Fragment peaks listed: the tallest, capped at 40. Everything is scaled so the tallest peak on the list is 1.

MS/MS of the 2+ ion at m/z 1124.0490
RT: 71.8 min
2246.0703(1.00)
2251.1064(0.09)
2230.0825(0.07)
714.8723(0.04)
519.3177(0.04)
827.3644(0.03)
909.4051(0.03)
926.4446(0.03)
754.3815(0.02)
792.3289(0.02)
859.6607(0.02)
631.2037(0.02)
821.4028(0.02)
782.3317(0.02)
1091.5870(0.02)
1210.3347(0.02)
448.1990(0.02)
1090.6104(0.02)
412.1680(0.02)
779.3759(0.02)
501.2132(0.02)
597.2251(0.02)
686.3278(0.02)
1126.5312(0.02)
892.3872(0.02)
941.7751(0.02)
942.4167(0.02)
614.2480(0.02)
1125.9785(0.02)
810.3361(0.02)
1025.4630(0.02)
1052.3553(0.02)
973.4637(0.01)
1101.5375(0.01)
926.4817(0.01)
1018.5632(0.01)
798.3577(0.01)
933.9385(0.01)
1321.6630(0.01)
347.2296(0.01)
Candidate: GNEAQNNVVC[Carbamidomethyl]ANAAMAIATVTK (90%)
PTMs: carbamidomethylation on C10 | Chemical formula: C91H155N29O33S2 | Calculated mass: 2246.0784 Da | Mass error: +2.3 ppm | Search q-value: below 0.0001 | From protein: Anthranilate phosphoribosyltransferase (trpD, A5FA70) | Organism: Flavobacterium johnsoniae | Measured neutral mass: 2246.083 Da
Interpreted peaks: y5 519.3177; b8 827.3644; b9-17 909.4051; b9 926.4446; y11 1090.6104; b6-17 597.2251; b6 614.2480; b8-17 810.3361; y13 1321.6630; y3 347.2296

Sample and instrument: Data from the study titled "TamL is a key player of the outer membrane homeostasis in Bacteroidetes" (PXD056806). Organism: Flavobacterium johnsoniae. Conditions of this sample: medium: CYE medium. Digestion: trypsin. Instrument: timsTOF Pro.